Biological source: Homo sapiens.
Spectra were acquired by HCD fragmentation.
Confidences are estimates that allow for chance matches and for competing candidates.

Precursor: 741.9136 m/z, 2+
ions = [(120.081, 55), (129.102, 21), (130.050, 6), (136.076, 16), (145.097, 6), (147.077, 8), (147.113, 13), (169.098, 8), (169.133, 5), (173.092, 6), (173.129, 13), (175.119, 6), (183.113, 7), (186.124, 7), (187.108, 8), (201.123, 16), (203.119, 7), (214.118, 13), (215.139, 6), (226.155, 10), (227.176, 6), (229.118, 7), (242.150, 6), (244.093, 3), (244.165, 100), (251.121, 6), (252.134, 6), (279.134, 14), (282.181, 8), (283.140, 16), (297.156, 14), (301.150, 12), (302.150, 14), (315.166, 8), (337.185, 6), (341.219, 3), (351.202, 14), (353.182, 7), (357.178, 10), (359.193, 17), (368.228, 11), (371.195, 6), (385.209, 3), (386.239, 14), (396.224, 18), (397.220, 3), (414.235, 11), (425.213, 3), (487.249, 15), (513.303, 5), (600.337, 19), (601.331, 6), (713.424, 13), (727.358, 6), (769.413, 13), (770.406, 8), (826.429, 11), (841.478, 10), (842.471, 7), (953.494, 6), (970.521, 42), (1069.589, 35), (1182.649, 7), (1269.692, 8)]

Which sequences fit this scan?
GGVSLVEQLLQDPK
Confidence: 0.99
Lower-ranked matches: none found

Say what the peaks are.
ion	m/z
y1	147.11
y2	244.17
y3	359.19
y4	487.25
y5	600.34
y6	713.42
y7	841.48
y8	970.52
y9	1069.59
b3	214.12
b4	301.15
b5	414.24
b6	513.30
b8	770.41
y1-H2O	129.10
y2-H2O	226.16
y8-NH3	953.49
b4-H2O	283.14
b5-H2O	396.22
a3	186.12
a5	386.24
int VS-H2O	169.10
int SL-CO	173.13
int SL-H2O	183.11
int VS	187.11
int SL	201.12
int LL	227.18
int VE	229.12
int QL	242.15
int QD	244.09
int EQL-H2O	353.18
int VEQ	357.18
int EQL	371.20